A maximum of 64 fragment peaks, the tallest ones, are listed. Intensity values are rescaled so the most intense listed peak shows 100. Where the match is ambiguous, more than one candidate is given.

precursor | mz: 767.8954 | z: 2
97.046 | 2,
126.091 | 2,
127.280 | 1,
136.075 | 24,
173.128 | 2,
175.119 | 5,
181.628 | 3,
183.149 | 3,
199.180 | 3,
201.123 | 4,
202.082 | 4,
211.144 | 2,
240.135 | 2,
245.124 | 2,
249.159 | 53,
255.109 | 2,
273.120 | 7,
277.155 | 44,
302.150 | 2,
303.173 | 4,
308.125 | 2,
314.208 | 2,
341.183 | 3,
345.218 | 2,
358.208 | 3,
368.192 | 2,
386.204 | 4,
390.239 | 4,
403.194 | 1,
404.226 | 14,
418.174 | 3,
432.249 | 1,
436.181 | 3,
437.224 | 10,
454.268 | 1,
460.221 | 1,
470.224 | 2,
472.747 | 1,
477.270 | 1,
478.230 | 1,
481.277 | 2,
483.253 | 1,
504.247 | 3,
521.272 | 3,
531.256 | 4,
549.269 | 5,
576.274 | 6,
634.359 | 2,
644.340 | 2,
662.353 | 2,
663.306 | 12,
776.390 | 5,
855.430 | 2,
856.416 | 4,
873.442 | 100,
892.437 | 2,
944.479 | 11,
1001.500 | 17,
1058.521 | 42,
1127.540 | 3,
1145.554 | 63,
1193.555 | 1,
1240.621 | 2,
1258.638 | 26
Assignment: YLLSGGAPLSGDTQR (confidence 0.99)
Modified residues: none | Theoretical neutral mass: 1533.7787 Da | Precursor error: -1.6 ppm | Intensity explained: 87% | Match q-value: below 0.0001 | Precursor neutral mass: 1533.776 Da | Order taken from the database: Y1-L2, G11-D12, T13-Q14
Identified fragments: 136.075 [immonium Y] | 173.128 [int(LS-28)] | 175.119 [y1] | 183.149 [int(PL-28)] | 201.123 [int(LS)] | 202.082 [int(SGG)] | 211.144 [int(PL)] | 249.159 [a2] | 273.120 [int(SGGA)] | 277.155 [b2] | 314.208 [int(LLS)] | 390.239 [b3] | 404.226 [y3] | 437.224 [y8^2] | 470.224 [int(PLSGD)] | 472.747 [y9^2] | 477.270 [b4] | 576.274 [y5] | 634.359 [a7] | 644.340 [b7-18] | 662.353 [b7] | 663.306 [y6] | 776.390 [y7] | 855.430 [y8-18] | 856.416 [y8-17] | 873.442 [y8] | 944.479 [y9] | 1001.500 [y10] | 1058.521 [y11] | 1127.540 [y12-18] | 1145.554 [y12] | 1240.621 [y13-18] | 1258.638 [y13]

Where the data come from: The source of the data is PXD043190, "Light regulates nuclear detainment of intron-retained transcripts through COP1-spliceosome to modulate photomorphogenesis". Taxonomy: Arabidopsis thaliana. The peptides come from proteins digested with trypsin. Tandem mass spectra were obtained on Orbitrap Fusion by means of HCD fragmentation.